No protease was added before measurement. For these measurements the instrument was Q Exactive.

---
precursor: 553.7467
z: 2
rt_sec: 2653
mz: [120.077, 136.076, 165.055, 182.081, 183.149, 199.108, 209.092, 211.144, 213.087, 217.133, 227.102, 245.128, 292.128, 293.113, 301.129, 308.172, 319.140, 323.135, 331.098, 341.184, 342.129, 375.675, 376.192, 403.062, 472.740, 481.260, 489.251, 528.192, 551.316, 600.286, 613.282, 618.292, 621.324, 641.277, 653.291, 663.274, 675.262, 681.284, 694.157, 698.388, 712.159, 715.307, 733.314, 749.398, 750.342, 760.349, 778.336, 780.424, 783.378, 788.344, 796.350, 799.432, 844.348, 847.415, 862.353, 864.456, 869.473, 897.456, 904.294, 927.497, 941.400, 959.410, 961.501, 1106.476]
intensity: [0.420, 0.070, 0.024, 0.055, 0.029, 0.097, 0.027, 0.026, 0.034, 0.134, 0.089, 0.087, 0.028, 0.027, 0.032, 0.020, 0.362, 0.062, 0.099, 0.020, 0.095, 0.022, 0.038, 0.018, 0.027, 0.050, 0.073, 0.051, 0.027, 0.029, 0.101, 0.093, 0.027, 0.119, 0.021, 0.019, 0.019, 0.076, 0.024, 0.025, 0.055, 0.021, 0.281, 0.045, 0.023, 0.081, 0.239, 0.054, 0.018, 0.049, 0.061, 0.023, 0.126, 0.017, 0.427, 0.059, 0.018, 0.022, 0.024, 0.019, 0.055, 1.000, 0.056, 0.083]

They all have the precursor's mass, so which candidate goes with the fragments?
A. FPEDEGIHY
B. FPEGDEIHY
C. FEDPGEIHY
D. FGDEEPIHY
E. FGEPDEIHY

Candidate A. Compare the matched b and y ions: 10 for A, 8 for B, 6 for C, 5 for D and 5 for E.

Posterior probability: 0.99
Ions assigned: 136.076 immonium Y | 182.081 y1 | 199.108 internal PE-CO | 209.092 internal PE-H2O | 217.133 a2 | 227.102 internal PE | 245.128 b2 | 301.129 y2-H2O | 308.172 internal GIH | 319.140 y2 | 342.129 internal PED | 489.251 y4 | 528.192 internal PEDEG | 618.292 y5 | 641.277 internal PEDEGI | 675.262 b6 | 715.307 y6-H2O | 733.314 y6 | 760.349 a7 | 788.344 b7 | 844.348 y7-H2O | 862.353 y7 | 941.400 y8-H2O | 959.410 y8 | 1106.476 precursor